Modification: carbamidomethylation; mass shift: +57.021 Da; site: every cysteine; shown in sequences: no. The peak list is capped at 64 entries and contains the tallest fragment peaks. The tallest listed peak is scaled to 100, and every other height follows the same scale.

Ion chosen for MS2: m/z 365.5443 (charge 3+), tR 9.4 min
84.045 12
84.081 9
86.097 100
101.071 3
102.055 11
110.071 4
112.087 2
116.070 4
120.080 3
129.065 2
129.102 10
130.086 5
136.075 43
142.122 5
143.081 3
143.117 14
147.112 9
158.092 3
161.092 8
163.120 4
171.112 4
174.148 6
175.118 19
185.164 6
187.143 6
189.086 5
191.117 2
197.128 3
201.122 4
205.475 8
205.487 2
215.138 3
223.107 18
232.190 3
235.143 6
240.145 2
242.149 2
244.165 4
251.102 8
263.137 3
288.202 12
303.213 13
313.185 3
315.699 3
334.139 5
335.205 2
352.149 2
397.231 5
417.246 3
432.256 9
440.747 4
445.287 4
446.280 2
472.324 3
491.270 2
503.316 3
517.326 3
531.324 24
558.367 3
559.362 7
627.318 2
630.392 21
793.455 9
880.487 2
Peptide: ITSYVVEKR - 99%
Modified residues: none; Calculated monoisotopic mass: 1093.6132 Da; Share of listed intensity explained: 70%; Backbone bonds with an ion: 8 of 8; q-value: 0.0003; Source protein: Titin (Ttn, A2ASS6); Location: 23177-23185; Protein's organism: Mus musculus; Observed mass: 1093.611 Da; Residues whose order the peaks leave open: none
Fragment ions: y1+ +R = 175.118; y2+ +K = 303.213; y3+ +E = 432.256; y4+ +V = 531.324; y5+ +V = 630.392; y5++ = 315.699; y6+ +Y = 793.455; y6++ = 397.231; y7+ +S = 880.487; y7++ = 440.747; y8++ +T = 491.270; b2+ +IT = 215.138; y1-NH3+ = 158.092; b2-H2O+ = 197.128; a2+ = 187.143; int. TS-CO = 161.092; int. TS = 189.086; int. SY-CO = 223.107; int. YV-CO = 235.143; int. SY = 251.102; int. YV = 263.137; int. TSY-H2O = 334.139; int. TSY = 352.149; immonium E-H2O = 84.045; immonium K-NH3 = 84.081; immonium L/I = 86.097; immonium E = 102.055; immonium R-NH3 = 112.087; immonium Y = 136.075

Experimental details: Sample species: Mus musculus. Co-immunoprecipitation proteomics from mouse hearts to examine interaction partners of BCKDH complex component DBT and of MCCA in wild type versus mitolnc-deficient mice. Specific antibody pull-downs are compared with IgG control pull-downs, with three biological replicates per group, each analysed as several runs. Recorded for this sample: treatment: anti-MCCA antibody pull-down. Protein digestion was performed with trypsin. Instrument and fragmentation method: Q Exactive, HCD.